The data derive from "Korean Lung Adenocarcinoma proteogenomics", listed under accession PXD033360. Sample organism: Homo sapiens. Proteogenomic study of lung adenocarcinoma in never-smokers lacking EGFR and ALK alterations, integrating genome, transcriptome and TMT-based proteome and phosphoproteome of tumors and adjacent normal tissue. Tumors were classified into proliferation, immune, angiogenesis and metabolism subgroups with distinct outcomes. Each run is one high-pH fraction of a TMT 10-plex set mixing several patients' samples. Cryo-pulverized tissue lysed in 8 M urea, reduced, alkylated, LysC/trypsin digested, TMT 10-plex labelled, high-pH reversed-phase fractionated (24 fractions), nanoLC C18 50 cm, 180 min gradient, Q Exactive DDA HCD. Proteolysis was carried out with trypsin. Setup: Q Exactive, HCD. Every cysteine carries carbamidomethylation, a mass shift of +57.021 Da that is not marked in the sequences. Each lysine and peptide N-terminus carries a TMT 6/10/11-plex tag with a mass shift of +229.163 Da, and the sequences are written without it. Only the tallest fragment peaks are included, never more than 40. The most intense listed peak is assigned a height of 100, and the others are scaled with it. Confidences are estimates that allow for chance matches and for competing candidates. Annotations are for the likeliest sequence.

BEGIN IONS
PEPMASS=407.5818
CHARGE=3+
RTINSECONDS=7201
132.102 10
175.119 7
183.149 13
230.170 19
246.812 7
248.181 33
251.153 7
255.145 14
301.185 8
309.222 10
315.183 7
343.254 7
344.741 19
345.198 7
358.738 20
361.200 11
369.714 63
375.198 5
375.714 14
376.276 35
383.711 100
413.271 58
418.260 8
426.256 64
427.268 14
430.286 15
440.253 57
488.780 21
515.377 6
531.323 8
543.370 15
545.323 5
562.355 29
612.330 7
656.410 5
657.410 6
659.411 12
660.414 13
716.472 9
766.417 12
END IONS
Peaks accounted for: 132.102 = y1 | 345.198 = b1 | 251.153 = b2²⁺ | 315.183 = b3²⁺ | 766.417 = b4 | 383.711 = b4²⁺ | 440.253 = b5²⁺ | 488.780 = b6²⁺ | 545.323 = b7²⁺ | 612.330 = b3-NH3 | 375.198 = b4-NH3²⁺ | 230.170 = cleaved tag
Top hit: DRQHLPLI [0.99]
Modified residues: only the fixed ones
Chemical formula: C52[13C]4H94N15[15N]O14
Error: -0.3 ppm
Explained intensity: 33%